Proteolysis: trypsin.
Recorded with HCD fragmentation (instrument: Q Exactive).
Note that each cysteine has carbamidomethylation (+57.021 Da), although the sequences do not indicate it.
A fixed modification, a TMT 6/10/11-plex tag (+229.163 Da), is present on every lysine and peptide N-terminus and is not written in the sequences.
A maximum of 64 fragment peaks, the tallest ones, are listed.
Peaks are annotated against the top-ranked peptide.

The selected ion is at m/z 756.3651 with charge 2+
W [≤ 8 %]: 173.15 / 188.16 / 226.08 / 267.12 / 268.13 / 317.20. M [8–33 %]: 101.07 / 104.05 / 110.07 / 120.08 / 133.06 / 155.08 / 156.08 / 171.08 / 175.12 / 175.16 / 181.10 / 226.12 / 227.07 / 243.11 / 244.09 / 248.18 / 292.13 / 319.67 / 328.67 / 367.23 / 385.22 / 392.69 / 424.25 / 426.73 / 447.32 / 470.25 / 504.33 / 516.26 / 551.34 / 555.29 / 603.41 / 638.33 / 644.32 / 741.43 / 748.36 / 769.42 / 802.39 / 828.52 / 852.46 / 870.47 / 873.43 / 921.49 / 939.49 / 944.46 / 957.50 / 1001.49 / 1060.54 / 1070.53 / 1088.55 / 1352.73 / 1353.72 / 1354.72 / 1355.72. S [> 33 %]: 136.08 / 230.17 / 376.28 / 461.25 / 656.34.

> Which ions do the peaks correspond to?
y1 +N 133.06, b1 +H 367.23, b2 +G 424.25, b3 +M 555.29, b4 +T 656.34, b5 +L 769.42, b5++ 385.22, b6 +T 870.47, b7 +S 957.50, b8 +M 1088.55, y2-H2O 243.11, y2-NH3 244.09, b4-H2O 638.33, b6-H2O 852.46, b6-H2O++ 426.73, b7-H2O 939.49, b7-H2O++ 470.25, b8-H2O 1070.53, a5 741.43, imm. Q 101.07, imm. M 104.05, imm. H 110.07, imm. Y 136.08, intact tag 230.17

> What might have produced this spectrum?
- HGMTLTSMYQN, probability 99%

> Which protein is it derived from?
Transforming growth factor-beta-induced protein ig-h3 (TGFBI, Q15582), residues 187 to 197.

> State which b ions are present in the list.
b1, b2, b3, b4, b5, b6, b7 and b8.

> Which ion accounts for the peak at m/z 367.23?
The ion observed at m/z 367.23 is b1. It represents the first residue (H), charge 1+.

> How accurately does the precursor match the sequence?
Compared with the calculated m/z (756.3628), the error amounts to +3.0 ppm.